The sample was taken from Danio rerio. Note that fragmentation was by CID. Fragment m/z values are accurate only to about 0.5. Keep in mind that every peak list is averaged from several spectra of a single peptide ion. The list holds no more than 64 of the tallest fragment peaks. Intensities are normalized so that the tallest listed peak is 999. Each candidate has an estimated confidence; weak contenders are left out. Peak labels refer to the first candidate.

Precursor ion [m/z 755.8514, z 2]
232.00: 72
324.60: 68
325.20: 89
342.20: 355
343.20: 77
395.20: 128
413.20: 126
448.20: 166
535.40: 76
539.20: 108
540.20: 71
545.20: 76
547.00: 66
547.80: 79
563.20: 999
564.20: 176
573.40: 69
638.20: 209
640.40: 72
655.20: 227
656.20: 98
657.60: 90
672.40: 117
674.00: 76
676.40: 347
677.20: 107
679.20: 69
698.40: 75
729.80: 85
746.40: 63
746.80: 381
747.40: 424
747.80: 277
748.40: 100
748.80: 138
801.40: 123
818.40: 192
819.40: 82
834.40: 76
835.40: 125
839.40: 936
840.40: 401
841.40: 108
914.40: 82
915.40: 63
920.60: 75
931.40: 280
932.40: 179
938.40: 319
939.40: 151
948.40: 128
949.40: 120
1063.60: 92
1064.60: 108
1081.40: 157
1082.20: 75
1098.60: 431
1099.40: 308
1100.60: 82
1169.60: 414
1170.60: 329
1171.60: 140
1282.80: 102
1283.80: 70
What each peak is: 232.00 y2+ +GR, 448.20 y4+ +TD, 563.20 y5+ +D, 676.40 y6+ +I, 839.40 y7+ +Y, 938.40 y8+ +V, 1098.60 y9+ +C(+57.02), 1169.60 y10+ +A, 1282.80 y11+ +L, 342.20 b3+ +NNL, 413.20 b4+ +A, 573.40 b5+ +C(+57.02), 672.40 b6+ +V, 835.40 b7+ +Y, 948.40 b8+ +I, 1063.60 b9+ +D, 1081.40 y9-NH3+, 325.20 b3-NH3+, 395.20 b4-H2O+, 655.20 b6-NH3+, 818.40 b7-NH3+, 931.40 b8-NH3+, 746.80 prec-H2O++, 564.20 y5+ M+1, 656.20 b6-NH3+ M+1, 819.40 b7-NH3+ M+1, 840.40 y7+ M+1, 932.40 b8-NH3+ M+1, 939.40 y8+ M+1, 1099.40 y9+ M+1, 1170.60 y10+ M+1, 1283.80 y11+ M+1
Likeliest peptide: NNLAC(+57.02)VYIDTDGR (confidence 99%)
Calculated monoisotopic mass: 1509.6882 Da; Cleavages seen: 9 of 12